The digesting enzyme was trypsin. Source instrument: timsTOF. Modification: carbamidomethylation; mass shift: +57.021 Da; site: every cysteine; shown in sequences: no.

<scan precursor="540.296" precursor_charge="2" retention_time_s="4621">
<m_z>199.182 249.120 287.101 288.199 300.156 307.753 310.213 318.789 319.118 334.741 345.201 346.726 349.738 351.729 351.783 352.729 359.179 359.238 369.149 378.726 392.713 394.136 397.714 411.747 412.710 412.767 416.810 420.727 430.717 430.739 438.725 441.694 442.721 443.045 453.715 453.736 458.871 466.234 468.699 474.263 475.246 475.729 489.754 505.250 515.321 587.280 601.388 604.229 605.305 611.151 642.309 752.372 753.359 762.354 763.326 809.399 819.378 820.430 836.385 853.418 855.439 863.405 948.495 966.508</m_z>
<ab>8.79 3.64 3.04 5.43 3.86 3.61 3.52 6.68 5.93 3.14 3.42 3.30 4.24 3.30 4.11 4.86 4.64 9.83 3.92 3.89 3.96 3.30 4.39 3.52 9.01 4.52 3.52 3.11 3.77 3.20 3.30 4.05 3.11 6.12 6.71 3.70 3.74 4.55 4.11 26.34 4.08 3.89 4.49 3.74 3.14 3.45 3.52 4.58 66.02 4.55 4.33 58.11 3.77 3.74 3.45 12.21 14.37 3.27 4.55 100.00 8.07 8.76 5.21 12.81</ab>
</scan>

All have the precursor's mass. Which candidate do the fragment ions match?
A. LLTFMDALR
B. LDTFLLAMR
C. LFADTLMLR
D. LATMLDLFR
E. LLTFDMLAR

A fits best.

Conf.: firm, 99%
Fragment ions:
  199.18 a2+
  249.12 int. TF
  288.20 y2+
  300.16 int. DAL
  310.21 b3-H2O+
  359.24 y3+
  474.26 y4+
  475.25 y8-NH3++
  605.31 y5+
  752.37 y6+
  836.39 y7-NH3+
  853.42 y7+
  948.50 y8-H2O+
  966.51 y8+